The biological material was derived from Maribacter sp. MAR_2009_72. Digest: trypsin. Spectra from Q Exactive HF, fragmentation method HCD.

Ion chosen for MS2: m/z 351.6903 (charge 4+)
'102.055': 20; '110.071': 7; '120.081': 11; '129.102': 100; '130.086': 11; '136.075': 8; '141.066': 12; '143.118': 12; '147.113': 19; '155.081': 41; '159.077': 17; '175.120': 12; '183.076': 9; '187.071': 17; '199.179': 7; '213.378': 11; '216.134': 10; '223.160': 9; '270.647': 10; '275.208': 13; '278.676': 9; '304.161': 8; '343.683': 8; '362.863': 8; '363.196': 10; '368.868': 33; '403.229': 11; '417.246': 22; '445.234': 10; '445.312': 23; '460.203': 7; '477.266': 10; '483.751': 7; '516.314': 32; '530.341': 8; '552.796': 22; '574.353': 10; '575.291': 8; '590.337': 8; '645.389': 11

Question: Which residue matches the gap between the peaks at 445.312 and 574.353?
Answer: The interval measures 129.041 and matches glutamate (E), residue mass 129.043.

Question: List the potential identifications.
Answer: EAVSKDEAEGIKK
Confidence: good
Also possible: EGVTKDEAEGIKK, speculative

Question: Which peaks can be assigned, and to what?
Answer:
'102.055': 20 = a1+; '110.071': 7 = n/a; '120.081': 11 = n/a; '129.102': 100 = y1-H2O+; '130.086': 11 = y1-NH3+; '136.075': 8 = n/a; '141.066': 12 = n/a; '143.118': 12 = n/a; '147.113': 19 = y1+; '155.081': 41 = n/a; '159.077': 17 = n/a; '175.120': 12 = n/a; '183.076': 9 = b2-H2O+; '187.071': 17 = n/a; '199.179': 7 = n/a; '213.378': 11 = n/a; '216.134': 10 = n/a; '223.160': 9 = y4++; '270.647': 10 = n/a; '275.208': 13 = y2+; '278.676': 9 = y5-H2O++; '304.161': 8 = n/a; '343.683': 8 = n/a; '362.863': 8 = n/a; '363.196': 10 = n/a; '368.868': 33 = y10+++; '403.229': 11 = n/a; '417.246': 22 = n/a; '445.234': 10 = y8++; '445.312': 23 = y4+; '460.203': 7 = internal-SKDE; '477.266': 10 = n/a; '483.751': 7 = n/a; '516.314': 32 = n/a; '530.341': 8 = n/a; '552.796': 22 = y10++; '574.353': 10 = y5+; '575.291': 8 = n/a; '590.337': 8 = n/a; '645.389': 11 = y6+

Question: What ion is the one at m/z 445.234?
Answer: m/z: 445.234 | Ion: y8++ | Description: the last 8 residues (DEAEGIKK), charge 2+

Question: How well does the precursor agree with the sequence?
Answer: With a calculated m/z of 351.6899, the error comes to +1.2 ppm.

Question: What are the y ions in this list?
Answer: y1, y2, y4, y5, y6, y8 and y10.